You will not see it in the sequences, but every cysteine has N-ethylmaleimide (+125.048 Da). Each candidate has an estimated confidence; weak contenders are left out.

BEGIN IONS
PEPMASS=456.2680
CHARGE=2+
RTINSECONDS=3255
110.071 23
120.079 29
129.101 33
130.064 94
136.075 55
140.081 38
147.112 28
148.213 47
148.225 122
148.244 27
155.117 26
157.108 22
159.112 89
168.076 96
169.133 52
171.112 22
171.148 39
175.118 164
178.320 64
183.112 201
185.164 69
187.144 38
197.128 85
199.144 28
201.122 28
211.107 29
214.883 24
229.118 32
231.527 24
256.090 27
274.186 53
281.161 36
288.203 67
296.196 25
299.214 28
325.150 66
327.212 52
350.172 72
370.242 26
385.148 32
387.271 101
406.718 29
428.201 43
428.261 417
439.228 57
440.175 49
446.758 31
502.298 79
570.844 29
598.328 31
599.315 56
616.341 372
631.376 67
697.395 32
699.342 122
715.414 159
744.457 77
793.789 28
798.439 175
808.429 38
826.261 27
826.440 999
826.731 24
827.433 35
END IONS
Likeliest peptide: LT(-18.01)VNDLVR
Match probability: 0.90
Next best: none
PTMs: dehydration on T2; Chemical formula: C40H70N12O12; Explained intensity: 28%; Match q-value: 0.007; Neutral mass: 910.521 Da
Fragment ions:
ion	m/z
y5	616.341
y7	798.439
y1	175.118
y6	715.414
y3	387.271
b2	197.128
y4	502.298
y5-17	599.315
y2	274.186
a2	169.133
y6-18	697.395
y5-18	598.328
y3-17	370.242
b3	296.196
y1-18	157.108

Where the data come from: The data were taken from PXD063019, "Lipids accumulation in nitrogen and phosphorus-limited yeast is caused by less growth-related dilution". Species in the dataset: Yarrowia lipolytica and Rhodotorula toruloides. The sample: strain: IFO0880; material: cells; method: label-free data-dependent acquisition, Orbitrap Fusion Lumos. Proteins were cut into peptides with trypsin. Ions fragmented via HCD.